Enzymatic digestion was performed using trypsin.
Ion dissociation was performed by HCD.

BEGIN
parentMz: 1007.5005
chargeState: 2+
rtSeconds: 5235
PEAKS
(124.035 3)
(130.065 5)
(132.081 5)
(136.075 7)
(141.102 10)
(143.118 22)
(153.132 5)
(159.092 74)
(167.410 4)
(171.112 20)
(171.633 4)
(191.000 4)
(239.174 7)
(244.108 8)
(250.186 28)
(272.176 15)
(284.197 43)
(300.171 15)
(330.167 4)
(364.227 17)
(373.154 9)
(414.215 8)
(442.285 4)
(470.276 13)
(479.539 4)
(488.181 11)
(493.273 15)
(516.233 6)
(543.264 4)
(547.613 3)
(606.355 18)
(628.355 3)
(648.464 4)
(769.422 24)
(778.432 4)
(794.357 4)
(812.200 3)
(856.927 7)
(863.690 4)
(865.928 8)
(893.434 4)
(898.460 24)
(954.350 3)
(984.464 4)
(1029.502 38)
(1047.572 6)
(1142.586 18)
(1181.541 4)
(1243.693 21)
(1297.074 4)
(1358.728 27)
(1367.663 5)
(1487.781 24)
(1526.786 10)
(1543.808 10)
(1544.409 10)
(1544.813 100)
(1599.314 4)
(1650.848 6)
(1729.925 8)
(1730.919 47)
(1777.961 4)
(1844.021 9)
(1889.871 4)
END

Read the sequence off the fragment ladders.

From precursor m/z 1007.5005 and charge 2+, the neutral mass comes to 2012.986 Da.

Beginning at water plus a proton (19.018), read the y ions from the C-terminus:
y1 153.132: +134.114 = K(+6.02)
y2 250.186: +97.054 = P
y3 364.227: +114.041 = N
y4 493.273: +129.046 = E
y5 606.355: +113.082 = L/I
y6 769.422: +163.067 = Y
y7 898.460: +129.038 = E
y8 1029.502: +131.042 = M
y9 1142.586: +113.084 = L/I
Spacing between the final y ion and MH+: 871.41 = a stretch that the mass alone does not identify

b ladder as read from the N-terminus, with a proton (1.007) as the base:
b2 171.112: +170.105 = a gap that fits A + V, or G + L/I (order open)
b3 284.197: +113.085 = L/I
b4 470.276: +186.079 = W

From b 470.276, y 1142.586 and the neutral mass: 402.14 = a stretch that the mass alone does not identify

That gives <170.105>LW<402.14>LMEYLENPK[Label:13C(6)]; these steps do not settle the rest. Read L as L or I.

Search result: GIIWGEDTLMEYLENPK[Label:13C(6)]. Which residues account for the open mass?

- GI: calculated 170.106, observed 170.105
- GEDT: calculated 402.139, observed 402.14
The whole peptide comes to 2012.986 Da, against 2012.986 measured.

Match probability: 99%
Peak assignments:
m/z 153.132: y(1)
m/z 250.186: y(2)
m/z 364.227: y(3)
m/z 493.273: y(4)
m/z 606.355: y(5)
m/z 769.422: y(6)
m/z 898.460: y(7)
m/z 1029.502: y(8)
m/z 1142.586: y(9)
m/z 171.112: b(2)
m/z 284.197: b(3)
m/z 470.276: b(4)
m/z 143.118: a(2)
m/z 442.285: a(4)
m/z 244.108: internal WG
m/z 272.176: internal IW-CO
m/z 300.171: internal IW
m/z 330.167: internal DTL
m/z 373.154: internal WGE
m/z 488.181: internal WGED
m/z 136.075: imm(Y)
m/z 159.092: imm(W)